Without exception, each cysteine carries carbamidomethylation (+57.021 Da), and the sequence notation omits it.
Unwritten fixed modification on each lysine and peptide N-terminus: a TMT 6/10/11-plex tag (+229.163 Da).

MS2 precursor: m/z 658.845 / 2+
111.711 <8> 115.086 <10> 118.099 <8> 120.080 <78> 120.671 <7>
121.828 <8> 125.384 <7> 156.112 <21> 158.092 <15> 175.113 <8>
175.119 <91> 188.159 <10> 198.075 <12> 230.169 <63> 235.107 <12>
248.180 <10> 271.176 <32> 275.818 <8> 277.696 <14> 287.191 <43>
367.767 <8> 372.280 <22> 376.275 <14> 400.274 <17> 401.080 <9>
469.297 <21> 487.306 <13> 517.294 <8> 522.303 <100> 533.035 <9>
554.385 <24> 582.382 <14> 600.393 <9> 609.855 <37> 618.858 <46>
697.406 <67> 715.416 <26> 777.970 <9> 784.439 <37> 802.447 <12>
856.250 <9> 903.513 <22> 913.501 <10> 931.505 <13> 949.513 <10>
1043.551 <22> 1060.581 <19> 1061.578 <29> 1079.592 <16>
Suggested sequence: GLSLDS[Phospho]FLR (confidence 0.55) / GLS[Phospho]LDSFLR (confidence 0.40)
Protein: RBBP8 N-terminal-like protein (RBBP8NL, Q8NC74)
Taxon: Homo sapiens
Identified fragments, taking the likeliest candidate:
175.12: y1+
287.19: b1+
400.27: b2+
487.31: b3+
600.39: b4+
715.42: b5+
158.09: y1-NH3+
271.18: y2-NH3+
469.30: b3-H2O+
582.38: b4-H2O+
697.41: b5-H2O+
784.44: b6-H3PO4+
931.51: b7-H3PO4+
372.28: a2+
609.86: precursor-H3PO4++
120.08: imm F
230.17: whole tag

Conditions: The sample was obtained from Homo sapiens. Peptides were produced with trypsin as the protease. MS/MS acquired on Q Exactive.